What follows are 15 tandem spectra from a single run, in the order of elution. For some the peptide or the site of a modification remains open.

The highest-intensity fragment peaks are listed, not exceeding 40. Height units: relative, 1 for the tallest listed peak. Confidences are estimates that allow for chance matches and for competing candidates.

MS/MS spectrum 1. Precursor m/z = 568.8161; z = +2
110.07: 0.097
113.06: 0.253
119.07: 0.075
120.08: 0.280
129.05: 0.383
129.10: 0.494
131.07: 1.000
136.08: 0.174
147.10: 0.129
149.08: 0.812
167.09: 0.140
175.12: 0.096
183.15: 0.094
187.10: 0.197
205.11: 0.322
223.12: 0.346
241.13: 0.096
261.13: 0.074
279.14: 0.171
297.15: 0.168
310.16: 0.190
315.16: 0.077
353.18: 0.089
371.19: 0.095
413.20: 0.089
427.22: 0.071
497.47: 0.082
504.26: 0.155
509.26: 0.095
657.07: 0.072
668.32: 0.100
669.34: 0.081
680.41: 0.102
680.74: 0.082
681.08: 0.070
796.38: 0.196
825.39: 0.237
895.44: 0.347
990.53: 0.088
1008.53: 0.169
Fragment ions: imm. Y = 136.08 | y1 = 175.12 | y5 = 668.32 | y6 = 796.38 | y7 = 895.44 | y8 = 1008.53
Assignment: KLVQAYMQR
Chance of being right: 0.90

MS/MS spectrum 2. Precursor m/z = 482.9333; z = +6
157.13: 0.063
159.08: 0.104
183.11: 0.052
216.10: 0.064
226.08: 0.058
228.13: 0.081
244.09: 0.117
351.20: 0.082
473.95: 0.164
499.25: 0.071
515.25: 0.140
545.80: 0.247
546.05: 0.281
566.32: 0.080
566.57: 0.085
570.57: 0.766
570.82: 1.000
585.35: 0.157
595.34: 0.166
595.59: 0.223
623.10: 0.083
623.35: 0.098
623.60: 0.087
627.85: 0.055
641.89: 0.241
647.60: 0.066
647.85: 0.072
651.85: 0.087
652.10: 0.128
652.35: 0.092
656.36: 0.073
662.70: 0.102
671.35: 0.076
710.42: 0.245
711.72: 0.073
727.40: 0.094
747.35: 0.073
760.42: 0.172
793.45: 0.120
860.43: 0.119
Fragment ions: b2 = 159.08 | y3 = 351.20 | y12+++ = 473.95 | b5 = 515.25 | y10++ = 585.35 | y11++ = 641.89 | y12++ = 710.42 | y18+++ = 727.40 | y19+++ = 760.42 | y20+++ = 793.45
Assignment: SAINEVVTREC[Carbamidomethyl]TIHLAKRVHNIGFK
Chance of being right: 0.90

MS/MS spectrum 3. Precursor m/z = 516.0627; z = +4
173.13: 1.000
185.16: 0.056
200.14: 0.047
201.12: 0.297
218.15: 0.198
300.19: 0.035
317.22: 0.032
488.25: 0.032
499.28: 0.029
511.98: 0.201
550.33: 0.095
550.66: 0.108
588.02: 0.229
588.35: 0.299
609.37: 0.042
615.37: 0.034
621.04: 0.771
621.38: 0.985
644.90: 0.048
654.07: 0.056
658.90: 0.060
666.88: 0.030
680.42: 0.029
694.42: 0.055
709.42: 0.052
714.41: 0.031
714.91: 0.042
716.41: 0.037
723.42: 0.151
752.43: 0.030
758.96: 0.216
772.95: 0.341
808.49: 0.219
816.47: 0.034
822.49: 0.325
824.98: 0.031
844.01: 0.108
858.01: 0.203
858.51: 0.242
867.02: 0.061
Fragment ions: a2 = 173.13 | y2-H2O = 200.14 | b2 = 201.12 | y2 = 218.15 | b3 = 300.19 | y3 = 317.22 | y15+++ = 511.98 | y16+++ = 550.33 | y16+++ isotope = 550.66 | y17+++ = 588.02 | y17+++ isotope = 588.35 | b18+++ = 615.37 | y18+++ = 621.04 | y18+++ isotope = 621.38 | y19+++ = 654.07 | b7-H2O = 723.42 | y15-NH3++ = 758.96 | y16-NH3++ = 816.47 | y16++ = 824.98
Assignment: TVVIDGRGHLLGRLASVVAK
Chance of being right: 0.90

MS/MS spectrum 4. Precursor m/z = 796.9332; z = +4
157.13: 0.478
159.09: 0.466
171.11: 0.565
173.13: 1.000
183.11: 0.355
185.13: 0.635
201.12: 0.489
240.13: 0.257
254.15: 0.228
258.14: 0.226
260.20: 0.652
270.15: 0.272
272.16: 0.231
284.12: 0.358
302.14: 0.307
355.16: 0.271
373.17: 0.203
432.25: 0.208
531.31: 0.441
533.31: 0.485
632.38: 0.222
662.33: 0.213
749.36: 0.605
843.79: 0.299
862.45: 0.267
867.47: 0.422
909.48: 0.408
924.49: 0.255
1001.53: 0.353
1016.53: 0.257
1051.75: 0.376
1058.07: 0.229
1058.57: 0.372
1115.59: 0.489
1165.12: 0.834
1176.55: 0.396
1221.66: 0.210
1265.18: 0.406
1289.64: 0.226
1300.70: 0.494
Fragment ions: a2 = 157.13 | int(AV) = 171.11 | int(SI-CO) = 173.13 | int(SI-H2O) = 183.11 | b2 = 185.13 | int(SI) = 201.12 | int(VAS-H2O) = 240.13 | int(TAV-H2O) = 254.15 | int(VAS) = 258.14 | y2 = 260.20 | int(TAV) = 272.16 | int(AET-H2O) = 284.12 | int(AET) = 302.14 | int(AETA) = 373.17 | y4 = 432.25 | y5 = 531.31 | y23+++ = 843.79 | y24+++ = 867.47 | y18++ = 1001.53 | y19++ = 1058.07 | y19++ isotope = 1058.57 | y20++ = 1115.59 | y21++ = 1165.12 | y10 = 1176.55 | y22++ = 1221.66 | y23++ = 1265.18 | y11 = 1289.64 | y24++ = 1300.70
Assignment: IAETAVASIVDLNATKGKLIC[Carbamidomethyl]EQLDVGDLK
Chance of being right: 0.90

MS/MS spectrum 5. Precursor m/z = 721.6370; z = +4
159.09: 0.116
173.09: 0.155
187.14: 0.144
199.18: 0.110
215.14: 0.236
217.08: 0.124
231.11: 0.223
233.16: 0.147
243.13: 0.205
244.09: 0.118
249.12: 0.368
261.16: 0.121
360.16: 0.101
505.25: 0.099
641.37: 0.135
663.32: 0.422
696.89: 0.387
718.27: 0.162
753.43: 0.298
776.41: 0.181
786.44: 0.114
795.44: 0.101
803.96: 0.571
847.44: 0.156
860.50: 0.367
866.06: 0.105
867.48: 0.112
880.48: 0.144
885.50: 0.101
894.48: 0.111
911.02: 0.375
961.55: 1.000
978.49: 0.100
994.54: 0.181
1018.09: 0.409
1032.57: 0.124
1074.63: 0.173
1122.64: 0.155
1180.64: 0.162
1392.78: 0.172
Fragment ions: int(IT-CO) = 187.14 | int(IT) = 215.14 | int(TD) = 217.08 | int(EL) = 243.13 | int(NE) = 244.09 | a2 = 249.12 | b3-H2O = 360.16 | y17+++ = 641.37 | y12++ = 696.89 | b6-H2O = 718.27 | y13++ = 753.43 | y14-NH3++ = 795.44 | y14++ = 803.96 | y15++ = 860.50 | y16++ = 911.02 | y17++ = 961.55 | y8 = 994.54 | y18++ = 1018.09 | y19++ = 1074.63 | y9 = 1122.64 | y12 = 1392.78
Assignment: EFTDNELITTLTIGNVKC[Carbamidomethyl]VRVYKAV
Chance of being right: 0.90
Probably mixed in: TMVQGGGTFGTFMAIGTGIRC[Carbamidomethyl]/3 at m/z 721.34, with y4 = 505.25 | y6 = 663.32 | y7 = 776.41 | y8 = 847.44 | y9 = 978.49

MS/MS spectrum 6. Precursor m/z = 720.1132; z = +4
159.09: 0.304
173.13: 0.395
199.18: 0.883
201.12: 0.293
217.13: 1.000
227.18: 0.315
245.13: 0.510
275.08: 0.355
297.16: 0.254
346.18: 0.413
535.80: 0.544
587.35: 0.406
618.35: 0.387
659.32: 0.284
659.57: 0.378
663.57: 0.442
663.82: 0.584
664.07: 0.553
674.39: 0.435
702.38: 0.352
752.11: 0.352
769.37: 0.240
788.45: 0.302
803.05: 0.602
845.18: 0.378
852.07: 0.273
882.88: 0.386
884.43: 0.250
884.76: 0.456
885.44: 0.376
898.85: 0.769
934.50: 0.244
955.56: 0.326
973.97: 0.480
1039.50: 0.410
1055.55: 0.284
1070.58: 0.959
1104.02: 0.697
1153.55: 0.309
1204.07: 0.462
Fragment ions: a2 = 199.18 | b2 = 227.18 | int(PFT) = 346.18 | y21++++ = 663.57 | y21++++ isotope = 663.82 | y21++++ 2nd isotope = 664.07 | y18+++ = 769.37 | y19+++ = 803.05 | y20+++ = 852.07 | y21+++ = 884.43 | y21+++ isotope = 884.76 | y14-NH3++ = 885.44 | y7 = 934.50 | y15++ = 973.97 | y16++ = 1039.50 | y17++ = 1104.02 | y18++ = 1153.55 | y19++ = 1204.07
Assignment: LLPFTVEMC[Carbamidomethyl]QSKYAQFC[Carbamidomethyl]VQRMLK
Chance of being right: 0.90

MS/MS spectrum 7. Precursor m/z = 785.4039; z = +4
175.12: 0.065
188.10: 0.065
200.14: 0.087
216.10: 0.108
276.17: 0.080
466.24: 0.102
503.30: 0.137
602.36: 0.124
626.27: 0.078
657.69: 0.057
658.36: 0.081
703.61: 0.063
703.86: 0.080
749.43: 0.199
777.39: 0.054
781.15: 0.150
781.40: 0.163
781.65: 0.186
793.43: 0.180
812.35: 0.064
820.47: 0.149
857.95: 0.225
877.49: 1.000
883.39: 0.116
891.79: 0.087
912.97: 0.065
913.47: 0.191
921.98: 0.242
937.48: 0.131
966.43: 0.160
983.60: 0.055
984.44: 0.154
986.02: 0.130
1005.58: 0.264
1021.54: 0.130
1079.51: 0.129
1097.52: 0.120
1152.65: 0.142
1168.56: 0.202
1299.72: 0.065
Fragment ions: y1 = 175.12 | a2 = 188.10 | int(AK) = 200.14 | b2 = 216.10 | int(FK) = 276.17 | b4 = 466.24 | y9++ = 503.30 | y5 = 602.36 | b5 = 626.27 | y18+++ = 657.69 | b12-H2O++ = 703.86 | y6 = 749.43 | b13++ = 777.39 | parent-NH3++++ = 781.15 | parent-NH3++++ isotope = 781.40 | parent-NH3++++ 2nd isotope = 781.65 | y15++ = 793.43 | b6 = 812.35 | y7 = 820.47 | y16++ = 857.95 | y8 = 877.49 | b7 = 883.39 | y24+++ = 891.79 | y17-H2O++ = 912.97 | y17-NH3++ = 913.47 | y17++ = 921.98 | y25+++ = 937.48 | b8-H2O = 966.43 | b8 = 984.44 | y18++ = 986.02 | y9 = 1005.58 | y19++ = 1021.54 | b9-H2O = 1079.51 | b9 = 1097.52 | y10 = 1152.65 | b10 = 1168.56 | y11 = 1299.72
Assignment: NTLHC[Carbamidomethyl]WATIAKQEGTGAFFKGAFSNILR
Chance of being right: 0.99

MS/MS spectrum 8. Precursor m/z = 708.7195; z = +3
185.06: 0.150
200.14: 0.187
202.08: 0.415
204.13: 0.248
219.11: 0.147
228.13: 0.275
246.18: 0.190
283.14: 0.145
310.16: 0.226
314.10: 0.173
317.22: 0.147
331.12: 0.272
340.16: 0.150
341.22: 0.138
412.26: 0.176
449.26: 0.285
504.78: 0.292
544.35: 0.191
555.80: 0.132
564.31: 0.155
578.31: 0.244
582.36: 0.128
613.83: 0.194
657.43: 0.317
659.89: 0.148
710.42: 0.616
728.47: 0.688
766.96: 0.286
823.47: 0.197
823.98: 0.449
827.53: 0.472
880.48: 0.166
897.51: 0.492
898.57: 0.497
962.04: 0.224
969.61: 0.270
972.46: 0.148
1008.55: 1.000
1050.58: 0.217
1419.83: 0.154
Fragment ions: b2-NH3 = 185.06 | b2 = 202.08 | y2 = 246.18 | b3-NH3 = 314.10 | b3 = 331.12 | int(LVQ) = 341.22 | y12++ = 659.89 | y13++ = 710.42 | y14++ = 766.96 | y15++ = 823.98 | y16++ = 897.51 | y17++ = 962.04 | y13 = 1419.83
Assignment: SNEFNITGVTYRLVQGVVK
Chance of being right: 0.90

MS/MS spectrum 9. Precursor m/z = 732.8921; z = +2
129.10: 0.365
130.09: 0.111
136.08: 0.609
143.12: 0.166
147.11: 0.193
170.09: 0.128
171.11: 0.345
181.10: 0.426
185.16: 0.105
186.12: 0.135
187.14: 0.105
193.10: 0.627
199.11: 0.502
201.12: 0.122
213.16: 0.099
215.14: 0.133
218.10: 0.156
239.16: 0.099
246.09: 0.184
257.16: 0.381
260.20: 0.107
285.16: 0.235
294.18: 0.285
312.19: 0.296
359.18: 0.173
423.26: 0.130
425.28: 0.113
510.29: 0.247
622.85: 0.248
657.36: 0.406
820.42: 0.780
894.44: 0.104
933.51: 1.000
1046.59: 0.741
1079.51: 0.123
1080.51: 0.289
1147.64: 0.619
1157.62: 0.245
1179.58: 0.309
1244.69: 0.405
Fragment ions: y1-H2O = 129.10 | y1-NH3 = 130.09 | imm. Y = 136.08 | y1 = 147.11 | int(PT-CO) = 171.11 | int(PT-H2O) = 181.10 | int(TI-CO) = 187.14 | a2 = 193.10 | int(PT) = 199.11 | int(TI) = 215.14 | y2 = 260.20 | int(PTI-H2O) = 294.18 | int(PTI) = 312.19 | y3 = 423.26 | int(PTIL) = 425.28 | y4 = 510.29 | y10++ = 622.85 | y5 = 657.36 | y6 = 820.42 | y7 = 933.51 | y8 = 1046.59 | y9 = 1147.64 | y10 = 1244.69
Assignment: GYPTILYFSYLK
Chance of being right: 0.99

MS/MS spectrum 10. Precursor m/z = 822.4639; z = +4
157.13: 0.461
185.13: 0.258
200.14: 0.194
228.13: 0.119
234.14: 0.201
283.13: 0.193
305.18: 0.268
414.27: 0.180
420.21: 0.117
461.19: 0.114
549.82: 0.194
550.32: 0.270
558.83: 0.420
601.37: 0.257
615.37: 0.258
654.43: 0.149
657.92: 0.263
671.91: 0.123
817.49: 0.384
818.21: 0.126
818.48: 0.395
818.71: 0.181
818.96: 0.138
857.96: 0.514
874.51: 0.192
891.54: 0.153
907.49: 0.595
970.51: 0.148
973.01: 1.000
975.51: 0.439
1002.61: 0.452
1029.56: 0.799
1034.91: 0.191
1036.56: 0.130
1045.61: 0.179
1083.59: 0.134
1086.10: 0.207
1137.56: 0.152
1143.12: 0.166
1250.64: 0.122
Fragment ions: a2 = 157.13 | b2 = 185.13 | int(NI-CO) = 200.14 | int(NI) = 228.13 | y2 = 234.14 | y3 = 305.18 | y4 = 420.21 | b10-H2O++ = 549.82 | b10-NH3++ = 550.32 | b10++ = 558.83 | b11++ = 615.37 | b6 = 654.43 | b12++ = 671.91 | b7 = 817.49 | parent-NH3++++ = 818.21 | y16++ = 857.96 | b8 = 874.51 | y17++ = 907.49 | y18++ = 973.01 | y9 = 975.51 | b9 = 1002.61 | y19++ = 1029.56 | y28+++ = 1034.91 | y20++ = 1086.10 | y21++ = 1143.12
Assignment: AILSRLYGKNILMVANEVGRLPPTFLDASK
Chance of being right: 0.90

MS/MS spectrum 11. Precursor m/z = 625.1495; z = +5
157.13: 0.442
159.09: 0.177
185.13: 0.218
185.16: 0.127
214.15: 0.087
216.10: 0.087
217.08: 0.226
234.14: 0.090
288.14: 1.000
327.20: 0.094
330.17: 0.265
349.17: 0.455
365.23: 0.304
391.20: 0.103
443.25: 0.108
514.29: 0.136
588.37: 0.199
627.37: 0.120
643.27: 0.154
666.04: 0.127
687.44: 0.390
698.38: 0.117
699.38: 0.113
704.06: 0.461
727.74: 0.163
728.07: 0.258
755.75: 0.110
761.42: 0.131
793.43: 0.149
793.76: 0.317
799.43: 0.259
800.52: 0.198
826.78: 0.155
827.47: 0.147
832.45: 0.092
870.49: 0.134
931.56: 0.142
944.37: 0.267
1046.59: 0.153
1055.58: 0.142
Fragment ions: a2 = 157.13 | b2 = 185.13 | y2 = 234.14 | int(LVN) = 327.20 | int(LSE) = 330.17 | int(LSEI) = 443.25 | b5 = 514.29 | b6 = 627.37 | y19+++ = 666.04 | y6 = 699.38 | y20+++ = 704.06 | y21+++ = 727.74 | y21+++ isotope = 728.07 | y22+++ = 761.42 | y23+++ = 799.43 | y7 = 827.47 | y24+++ = 832.45 | y20++ = 1055.58
Assignment: ALSEILVNTANSAVARMAAGLQLKNHLTSK
Chance of being right: 0.90

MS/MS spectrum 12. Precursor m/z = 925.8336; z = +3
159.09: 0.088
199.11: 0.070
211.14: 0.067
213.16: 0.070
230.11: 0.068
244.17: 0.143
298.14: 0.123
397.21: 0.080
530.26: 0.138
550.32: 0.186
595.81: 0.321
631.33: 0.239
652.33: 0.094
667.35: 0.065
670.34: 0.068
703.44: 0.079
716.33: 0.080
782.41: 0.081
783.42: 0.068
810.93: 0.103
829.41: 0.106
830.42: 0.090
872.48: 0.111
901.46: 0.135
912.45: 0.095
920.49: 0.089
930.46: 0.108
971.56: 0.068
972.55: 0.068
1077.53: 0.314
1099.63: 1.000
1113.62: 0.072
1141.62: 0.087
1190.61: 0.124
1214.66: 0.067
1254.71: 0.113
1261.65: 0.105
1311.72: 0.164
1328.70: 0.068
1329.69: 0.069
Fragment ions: b2 = 211.14 | int(VI) = 213.16 | int(AGT) = 230.11 | int(PEA) = 298.14 | int(VPEA) = 397.21 | y11++ = 550.32 | b7-CH4SO = 652.33 | y7 = 703.44 | b7 = 716.33 | b8 = 829.41 | b9-H2O = 912.45 | b9 = 930.46 | b10 = 1077.53 | y11 = 1099.63 | b11 = 1190.61 | b12 = 1261.65
Assignment: IPDSVM[Oxidation]GITFLAAGTSVPEAVSSVIVAK
Chance of being right: 0.90

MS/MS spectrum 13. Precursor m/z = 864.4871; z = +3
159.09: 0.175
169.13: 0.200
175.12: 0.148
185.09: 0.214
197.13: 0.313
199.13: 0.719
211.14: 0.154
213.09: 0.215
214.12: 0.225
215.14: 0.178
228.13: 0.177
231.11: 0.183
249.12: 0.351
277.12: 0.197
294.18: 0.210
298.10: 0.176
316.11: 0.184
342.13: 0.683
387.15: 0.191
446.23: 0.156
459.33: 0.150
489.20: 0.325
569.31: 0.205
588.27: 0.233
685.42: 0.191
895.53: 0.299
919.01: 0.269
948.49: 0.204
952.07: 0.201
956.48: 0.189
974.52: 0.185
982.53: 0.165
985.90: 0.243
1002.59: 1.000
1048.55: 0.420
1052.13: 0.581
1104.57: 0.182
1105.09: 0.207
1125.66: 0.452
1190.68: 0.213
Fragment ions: a2 = 185.09 | b2 = 213.09 | b3 = 342.13 | y4 = 459.33 | b4 = 489.20 | b5 = 588.27 | y16++ = 895.53 | y17++ = 952.07 | y18++ = 1002.59 | y19++ = 1052.13 | y20++ = 1125.66
Assignment: DPEFVTLYEVQRLVSVGSIKLAK
Chance of being right: 0.90

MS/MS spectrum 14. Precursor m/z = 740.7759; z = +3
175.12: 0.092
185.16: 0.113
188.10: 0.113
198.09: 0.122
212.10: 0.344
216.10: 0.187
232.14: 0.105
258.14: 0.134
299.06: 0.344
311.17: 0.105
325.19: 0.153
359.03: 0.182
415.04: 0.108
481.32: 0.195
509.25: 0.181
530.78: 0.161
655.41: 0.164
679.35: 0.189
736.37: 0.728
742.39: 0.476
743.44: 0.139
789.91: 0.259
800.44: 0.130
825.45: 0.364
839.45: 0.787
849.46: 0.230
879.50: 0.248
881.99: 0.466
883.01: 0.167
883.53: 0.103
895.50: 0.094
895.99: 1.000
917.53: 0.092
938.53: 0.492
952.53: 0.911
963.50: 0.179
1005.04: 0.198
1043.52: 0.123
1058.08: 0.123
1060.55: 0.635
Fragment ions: a2 = 188.10 | b2-H2O = 198.09 | b2 = 216.10 | y2-NH3 = 258.14 | b3-H2O = 311.17 | y6 = 655.41 | y8 = 879.50
Assignment: NTIKTLIVTLMLHSPVALQK
Chance of being right: 0.60
Lower-ranked matches: anything else (prob. 0.40)

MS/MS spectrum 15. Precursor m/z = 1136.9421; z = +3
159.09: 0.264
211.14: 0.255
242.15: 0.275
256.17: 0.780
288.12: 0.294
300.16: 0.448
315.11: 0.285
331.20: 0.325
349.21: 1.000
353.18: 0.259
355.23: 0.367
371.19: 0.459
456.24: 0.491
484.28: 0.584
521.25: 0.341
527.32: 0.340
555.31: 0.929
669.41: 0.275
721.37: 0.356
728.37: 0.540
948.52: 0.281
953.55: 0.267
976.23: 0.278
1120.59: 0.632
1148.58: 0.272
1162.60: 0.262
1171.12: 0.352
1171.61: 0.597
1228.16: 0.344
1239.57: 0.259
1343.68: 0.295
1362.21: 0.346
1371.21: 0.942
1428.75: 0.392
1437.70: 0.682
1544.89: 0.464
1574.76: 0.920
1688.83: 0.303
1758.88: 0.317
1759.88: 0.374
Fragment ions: int(QI) = 242.15 | b3 = 256.17 | int(GET) = 288.12 | int(VEA) = 300.16 | b4 = 355.23 | int(EALG) = 371.19 | b5 = 484.28 | y5 = 521.25 | a6 = 527.32 | b6 = 555.31 | y7 = 721.37 | y22++ = 1120.59 | y23-NH3++ = 1162.60 | y23++ = 1171.12 | b25-NH3++ = 1228.16 | y27-H2O++ = 1362.21 | y27++ = 1371.21 | y14 = 1437.70 | y15 = 1574.76 | y17 = 1758.88 | y17 isotope = 1759.88
Assignment: AALVEALGETLTPVVSVAIHGTQITTDSLSTDAK
Chance of being right: 0.90

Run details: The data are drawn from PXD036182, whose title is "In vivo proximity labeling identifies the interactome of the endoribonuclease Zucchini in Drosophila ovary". The analysed material came from Drosophila melanogaster. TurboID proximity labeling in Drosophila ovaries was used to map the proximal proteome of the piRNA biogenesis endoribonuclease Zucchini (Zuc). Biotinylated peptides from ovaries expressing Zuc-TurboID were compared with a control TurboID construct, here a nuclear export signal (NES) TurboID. Recorded for this sample: material: ovary; genotype: transgenic Zucchini-TurboID; treatment: bait: Zucchini-TurboID; extract: streptavidin-enriched biotinylated peptides. The sample was digested using trypsin. Recorded with HCD fragmentation (instrument: Orbitrap Eclipse).